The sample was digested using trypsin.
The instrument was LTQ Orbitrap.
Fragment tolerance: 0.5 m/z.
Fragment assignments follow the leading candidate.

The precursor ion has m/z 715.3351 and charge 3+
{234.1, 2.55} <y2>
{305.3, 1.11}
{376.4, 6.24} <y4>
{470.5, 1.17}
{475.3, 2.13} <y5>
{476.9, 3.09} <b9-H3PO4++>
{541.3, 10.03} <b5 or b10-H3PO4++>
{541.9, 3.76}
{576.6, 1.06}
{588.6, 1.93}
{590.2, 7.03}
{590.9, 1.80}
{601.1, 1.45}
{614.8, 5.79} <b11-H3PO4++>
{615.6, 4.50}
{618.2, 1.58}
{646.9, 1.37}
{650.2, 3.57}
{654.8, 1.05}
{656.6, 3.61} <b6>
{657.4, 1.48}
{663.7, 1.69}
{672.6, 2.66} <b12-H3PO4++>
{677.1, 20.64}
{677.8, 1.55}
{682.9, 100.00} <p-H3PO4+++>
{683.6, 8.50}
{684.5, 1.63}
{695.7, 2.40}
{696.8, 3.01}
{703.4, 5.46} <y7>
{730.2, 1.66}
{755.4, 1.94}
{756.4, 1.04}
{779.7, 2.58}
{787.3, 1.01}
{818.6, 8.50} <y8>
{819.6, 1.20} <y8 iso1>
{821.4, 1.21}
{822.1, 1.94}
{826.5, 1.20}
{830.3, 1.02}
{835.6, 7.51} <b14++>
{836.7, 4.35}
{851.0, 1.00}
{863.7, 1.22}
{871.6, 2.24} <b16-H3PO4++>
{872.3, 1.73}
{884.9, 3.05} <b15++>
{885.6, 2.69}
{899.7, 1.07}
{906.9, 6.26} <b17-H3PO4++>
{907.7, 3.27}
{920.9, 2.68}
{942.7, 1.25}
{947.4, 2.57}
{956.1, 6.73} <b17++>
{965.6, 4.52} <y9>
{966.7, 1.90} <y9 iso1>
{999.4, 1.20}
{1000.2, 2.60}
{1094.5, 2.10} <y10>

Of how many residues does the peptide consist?
Residue count: 19.

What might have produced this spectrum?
{"IRGVDDVS(+79.97)QEFDDLVAASK": "almost certain"}

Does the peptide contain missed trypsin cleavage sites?
The number of missed sites is 1: after R2.

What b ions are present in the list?
b6, b14, b15 and b17.

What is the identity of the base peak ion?
m/z 682.9 corresponds to p-H3PO4+++, i.e. the whole peptide after loss of phosphoric acid.

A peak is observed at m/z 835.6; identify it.
m/z 835.6 is identified as b14++, representing the first 14 residues (IRGVDDVSQEFDDL), charge 2+.